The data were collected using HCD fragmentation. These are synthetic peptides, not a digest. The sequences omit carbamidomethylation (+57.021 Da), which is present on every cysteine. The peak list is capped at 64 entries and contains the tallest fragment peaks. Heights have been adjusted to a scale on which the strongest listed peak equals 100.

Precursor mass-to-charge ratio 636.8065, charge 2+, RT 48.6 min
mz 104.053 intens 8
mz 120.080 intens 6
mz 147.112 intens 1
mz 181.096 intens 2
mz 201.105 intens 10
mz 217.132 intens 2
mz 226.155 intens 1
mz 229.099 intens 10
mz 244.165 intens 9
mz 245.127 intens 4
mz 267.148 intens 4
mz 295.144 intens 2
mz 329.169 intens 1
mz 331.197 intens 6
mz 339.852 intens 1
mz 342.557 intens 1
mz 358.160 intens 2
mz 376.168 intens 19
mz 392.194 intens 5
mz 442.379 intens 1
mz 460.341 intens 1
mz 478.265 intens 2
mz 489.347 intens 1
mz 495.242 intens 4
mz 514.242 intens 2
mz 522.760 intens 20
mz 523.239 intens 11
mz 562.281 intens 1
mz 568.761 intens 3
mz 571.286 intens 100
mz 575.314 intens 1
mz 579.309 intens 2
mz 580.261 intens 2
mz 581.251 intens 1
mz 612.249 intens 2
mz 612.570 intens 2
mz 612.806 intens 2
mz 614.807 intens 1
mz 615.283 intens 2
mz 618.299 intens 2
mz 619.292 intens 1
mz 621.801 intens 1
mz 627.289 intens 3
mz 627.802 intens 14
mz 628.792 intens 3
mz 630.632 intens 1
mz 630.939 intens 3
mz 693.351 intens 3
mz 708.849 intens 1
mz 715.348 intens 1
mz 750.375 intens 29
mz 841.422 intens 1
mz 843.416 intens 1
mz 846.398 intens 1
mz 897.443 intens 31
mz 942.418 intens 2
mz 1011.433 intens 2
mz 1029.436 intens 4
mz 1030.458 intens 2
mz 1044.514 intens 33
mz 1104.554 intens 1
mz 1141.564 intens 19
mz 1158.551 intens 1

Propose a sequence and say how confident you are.
MPFFGNTFSPK, near certain

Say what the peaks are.
* 147.112 = y1
* 244.165 = y2
* 331.197 = y3
* 478.265 = y4
* 579.309 = y5
* 693.351 = y6
* 750.375 = y7
* 897.443 = y8
* 1044.514 = y9
* 522.760 = y9²⁺
* 1141.564 = y10
* 571.286 = y10²⁺
* 229.099 = b2
* 376.168 = b3
* 523.239 = b4
* 580.261 = b5
* 942.418 = b8
* 1029.436 = b9
* 226.155 = y2-H2O
* 562.281 = y5-NH3
* 514.242 = y9-NH3²⁺
* 358.160 = b3-H2O
* 1011.433 = b9-H2O
* 201.105 = a2
* 495.242 = a4
* 627.802 = parent-H2O²⁺
* 217.132 = PF-CO internal
* 245.127 = PF internal
* 267.148 = FF-CO internal
* 295.144 = FF internal
* 392.194 = PFF internal
* 104.053 = immonium M
* 120.080 = immonium F

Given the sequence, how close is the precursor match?
The expected m/z is 636.8077, making the error -1.9 ppm.

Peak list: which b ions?
b2, b3, b4, b5, b8 and b9.

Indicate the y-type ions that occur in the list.
y1, y2, y3, y4, y5, y6, y7, y8, y9 and y10.